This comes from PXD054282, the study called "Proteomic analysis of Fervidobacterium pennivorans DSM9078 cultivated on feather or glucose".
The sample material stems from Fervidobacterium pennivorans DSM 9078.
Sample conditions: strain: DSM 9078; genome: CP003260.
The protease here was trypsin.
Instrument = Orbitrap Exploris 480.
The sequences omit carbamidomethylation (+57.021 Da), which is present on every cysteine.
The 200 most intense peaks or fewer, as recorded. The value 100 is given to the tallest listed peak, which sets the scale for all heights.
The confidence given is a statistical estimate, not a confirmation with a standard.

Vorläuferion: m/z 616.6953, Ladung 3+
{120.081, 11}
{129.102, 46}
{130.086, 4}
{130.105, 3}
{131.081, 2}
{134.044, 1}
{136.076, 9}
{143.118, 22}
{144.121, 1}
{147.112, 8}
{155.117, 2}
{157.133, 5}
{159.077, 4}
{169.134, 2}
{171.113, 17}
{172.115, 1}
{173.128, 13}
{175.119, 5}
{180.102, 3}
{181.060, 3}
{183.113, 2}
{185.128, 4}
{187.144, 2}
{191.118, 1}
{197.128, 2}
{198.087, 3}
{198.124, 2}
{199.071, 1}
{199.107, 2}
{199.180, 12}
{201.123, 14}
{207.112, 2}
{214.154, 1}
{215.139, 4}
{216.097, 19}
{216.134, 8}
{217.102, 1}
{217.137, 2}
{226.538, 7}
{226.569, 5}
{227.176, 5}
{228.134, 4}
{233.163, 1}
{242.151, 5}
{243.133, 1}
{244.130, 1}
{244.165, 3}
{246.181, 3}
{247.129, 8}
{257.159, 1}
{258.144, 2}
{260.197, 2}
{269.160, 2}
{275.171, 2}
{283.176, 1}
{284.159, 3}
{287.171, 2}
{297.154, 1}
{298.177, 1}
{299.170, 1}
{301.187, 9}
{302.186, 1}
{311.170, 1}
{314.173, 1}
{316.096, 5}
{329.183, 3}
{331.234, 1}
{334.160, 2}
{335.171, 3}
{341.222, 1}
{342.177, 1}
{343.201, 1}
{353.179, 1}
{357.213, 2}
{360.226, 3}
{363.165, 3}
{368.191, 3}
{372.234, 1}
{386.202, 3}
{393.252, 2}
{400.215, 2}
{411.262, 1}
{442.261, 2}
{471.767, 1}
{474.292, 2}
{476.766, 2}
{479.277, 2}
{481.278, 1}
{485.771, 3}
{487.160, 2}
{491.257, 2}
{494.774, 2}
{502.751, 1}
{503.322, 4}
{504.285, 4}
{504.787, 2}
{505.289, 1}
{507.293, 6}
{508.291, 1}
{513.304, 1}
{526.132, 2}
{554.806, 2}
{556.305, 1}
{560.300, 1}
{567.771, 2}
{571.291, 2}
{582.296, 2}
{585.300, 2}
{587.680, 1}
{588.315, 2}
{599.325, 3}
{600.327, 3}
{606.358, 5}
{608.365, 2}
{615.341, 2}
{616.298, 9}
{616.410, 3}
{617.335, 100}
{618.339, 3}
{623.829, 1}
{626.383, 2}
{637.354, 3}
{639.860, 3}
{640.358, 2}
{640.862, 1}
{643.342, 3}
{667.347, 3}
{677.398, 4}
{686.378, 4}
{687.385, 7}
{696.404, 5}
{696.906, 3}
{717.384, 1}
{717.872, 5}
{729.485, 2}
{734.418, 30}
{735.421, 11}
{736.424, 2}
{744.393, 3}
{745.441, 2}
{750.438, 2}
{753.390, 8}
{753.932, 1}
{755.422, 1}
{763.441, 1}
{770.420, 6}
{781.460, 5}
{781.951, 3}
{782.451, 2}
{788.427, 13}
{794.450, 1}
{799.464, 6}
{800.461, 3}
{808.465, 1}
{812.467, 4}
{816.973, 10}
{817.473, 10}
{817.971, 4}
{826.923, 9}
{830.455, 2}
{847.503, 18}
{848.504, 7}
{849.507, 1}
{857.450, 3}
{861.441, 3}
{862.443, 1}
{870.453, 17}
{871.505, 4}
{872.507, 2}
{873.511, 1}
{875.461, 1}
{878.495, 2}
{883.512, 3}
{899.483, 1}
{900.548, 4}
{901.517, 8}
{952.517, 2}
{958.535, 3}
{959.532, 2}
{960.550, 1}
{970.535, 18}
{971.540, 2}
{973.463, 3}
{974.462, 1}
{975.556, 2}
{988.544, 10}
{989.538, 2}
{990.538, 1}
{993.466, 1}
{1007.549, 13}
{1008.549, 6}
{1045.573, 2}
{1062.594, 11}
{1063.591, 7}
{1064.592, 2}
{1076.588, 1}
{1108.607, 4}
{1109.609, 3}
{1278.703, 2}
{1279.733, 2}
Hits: {"SKAGILGLTHALANSLGPK": 0.99}
Formula: C82H142N24O24
Precursor error: +0.6 ppm
Matched intensity: 22%
Protein match: Short-chain dehydrogenase (Ferpe_0485, H9UAT0)
Observed mass: 1847.064 Da
Specificity: one end was not made by the enzyme
Order not fixed by the main ion series: G4-I5, G7-L8, H10-A11, A13-L16
Peak annotations: [(129.102, "y(1)-H2O+"), (130.086, "y(1)-NH3+"), (130.105, "y(1)-H2O+ 13C"), (147.112, "y(1)+"), (198.124, "b(2)-H2O+"), (199.107, "b(2)-NH3+"), (216.134, "b(2)+"), (217.137, "b(2)+ 13C"), (242.151, "y(5)-H2O++"), (244.165, "y(2)+"), (269.160, "b(3)-H2O+"), (283.176, "y(3)-H2O+"), (284.159, "y(3)-NH3+"), (287.171, "b(3)+"), (299.170, "y(6)-H2O++"), (301.187, "y(3)+"), (481.278, "b(10)-NH3++"), (504.285, "y(10)++"), (504.787, "y(10)++ 13C"), (505.289, "y(10)++ 13C2"), (554.806, "y(11)++"), (587.680, "y(18)+++"), (608.365, "b(13)-H2O++"), (639.860, "y(13)++"), (640.358, "y(13)++ 13C"), (640.862, "y(13)++ 13C2"), (686.378, "y(7)+"), (696.404, "y(14)++"), (696.906, "y(14)++ 13C"), (781.460, "y(16)++"), (794.450, "b(17)-NH3++"), (799.464, "y(8)+"), (800.461, "y(8)+ 13C"), (808.465, "y(17)-NH3++"), (816.973, "y(17)++"), (817.473, "y(17)++ 13C"), (817.971, "y(17)++ 13C2"), (960.550, "b(10)-H2O+"), (1007.549, "y(10)+"), (1008.549, "y(10)+ 13C"), (1108.607, "y(11)+"), (1109.609, "y(11)+ 13C"), (1278.703, "y(13)+")]